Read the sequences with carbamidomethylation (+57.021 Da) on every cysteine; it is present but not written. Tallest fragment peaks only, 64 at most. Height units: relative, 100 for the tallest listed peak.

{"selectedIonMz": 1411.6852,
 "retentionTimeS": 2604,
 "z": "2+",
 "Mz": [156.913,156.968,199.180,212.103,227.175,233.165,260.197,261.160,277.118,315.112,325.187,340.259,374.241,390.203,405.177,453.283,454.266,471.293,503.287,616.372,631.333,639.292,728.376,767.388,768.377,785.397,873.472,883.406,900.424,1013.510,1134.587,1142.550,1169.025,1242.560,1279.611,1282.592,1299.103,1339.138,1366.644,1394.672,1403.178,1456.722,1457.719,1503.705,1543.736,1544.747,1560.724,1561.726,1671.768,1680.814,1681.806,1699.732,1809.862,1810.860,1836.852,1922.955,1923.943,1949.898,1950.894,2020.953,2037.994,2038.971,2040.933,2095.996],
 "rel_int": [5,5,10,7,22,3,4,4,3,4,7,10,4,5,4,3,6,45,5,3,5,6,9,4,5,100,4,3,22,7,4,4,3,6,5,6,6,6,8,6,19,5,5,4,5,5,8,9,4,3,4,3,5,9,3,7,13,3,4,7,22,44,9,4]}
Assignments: 199.180 a(2); 212.103 internal-PN; 227.175 b(2); 233.165 internal-IF-CO; 260.197 y(2); 261.160 internal-IF; 277.118 internal-FE; 315.112 internal-GPC; 325.187 internal-PNL; 340.259 b(3); 374.241 y(3); 390.203 internal-IFE; 405.177 internal-FEQ; 453.283 y(4)-H2O; 454.266 y(4)-NH3; 471.293 y(4); 503.287 internal-IIFE; 616.372 b(5); 728.376 y(6); 768.377 y(7)-NH3; 785.397 y(7); 873.472 b(7); 883.406 y(8)-NH3; 900.424 y(8); 1013.510 y(9); 1134.587 b(9); 1142.550 y(10); 1279.611 y(11); 1366.644 y(12); 1403.178 parent-NH3++; 1456.722 b(12); 1457.719 b(12) isotope; 1503.705 y(13); 1560.724 y(14); 1561.726 y(14) isotope; 1671.768 y(15)-NH3; 1680.814 b(14); 1681.806 b(14) isotope; 1809.862 b(15); 1810.860 b(15) isotope; 1922.955 b(16); 1923.943 b(16) isotope; 1949.898 y(17); 1950.894 y(17) isotope; 2020.953 b(17)-NH3
Top candidate: IIIFEQENFQGHSHELN[+0.9840]GPCPNLK, 0.99
Calculated mass: 2821.3494 Da
Precursor error: +2.3 ppm
Matched intensity: 74%
Observed mass: 2821.356 Da
Residues the ladder does not order: F4-E5, Q6-E7, N8-F9, P19-C20, L23-K24

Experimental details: Sample from Bos taurus. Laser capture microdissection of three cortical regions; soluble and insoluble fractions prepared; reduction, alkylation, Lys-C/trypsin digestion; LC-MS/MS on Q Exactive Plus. Sample conditions: material: lens cortex (laser capture microdissected). Proteins were digested with trypsin. Instrument: Q Exactive Plus (fragmentation by HCD).